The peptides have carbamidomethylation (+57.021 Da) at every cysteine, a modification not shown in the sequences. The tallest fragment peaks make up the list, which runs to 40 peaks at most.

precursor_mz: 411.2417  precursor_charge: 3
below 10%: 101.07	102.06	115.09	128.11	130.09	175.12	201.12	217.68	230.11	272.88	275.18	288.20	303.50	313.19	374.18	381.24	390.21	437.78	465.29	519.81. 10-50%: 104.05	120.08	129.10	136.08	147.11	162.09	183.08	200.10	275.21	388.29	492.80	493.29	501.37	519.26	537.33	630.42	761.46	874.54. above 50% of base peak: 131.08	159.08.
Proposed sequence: SAAQLMELIKK
Conf.: very strong
Chemical formula: C54H98N14O16S
Calculated mass: 1230.7006 Da
Mass error: +2.2 ppm
Bond coverage: 9 of 10
Protein match: Dihydroxy-acid dehydratase (ilvD, A0ABT6TIQ8)
Location: 232-242
Neutral mass: 1230.703 Da
Identified fragments:
| m/z | ion |
|---|---|
| 131.08 | a(2) |
| 159.08 | b(2) |
| 200.10 | int. AQ |
| 874.54 | y(7) |
| 129.10 | y(1)-H2O |
| 493.29 | y(8)-NH3 2+ |
| 761.46 | y(6) |
| 104.05 | Imm-M |
| 275.21 | y(2) |
| 630.42 | y(5) |
| 147.11 | y(1) |
| 537.33 | y(9) 2+ |
| 501.37 | y(4) |
| 492.80 | y(8)-H2O 2+ |
| 388.29 | y(3) |
| 130.09 | y(1)-NH3 |
| 374.18 | int. LME |
| 313.19 | int. AQL |
| 101.07 | Imm-Q |
| 381.24 | y(6) 2+ |
| 230.11 | b(3) |
| 102.06 | Imm-E |
| 437.78 | y(7) 2+ |

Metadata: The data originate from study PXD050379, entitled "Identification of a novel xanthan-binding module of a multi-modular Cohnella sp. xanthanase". Sample organism: Cohnella sp. Sample conditions: strain: 56 VKM B-36720; genome: JAZDQE000000000; material: culture supernatant (secretome); extract: in-gel tryptic digest. Digestion enzyme: trypsin. Precursors were fragmented using HCD; instrument: Q Exactive HF.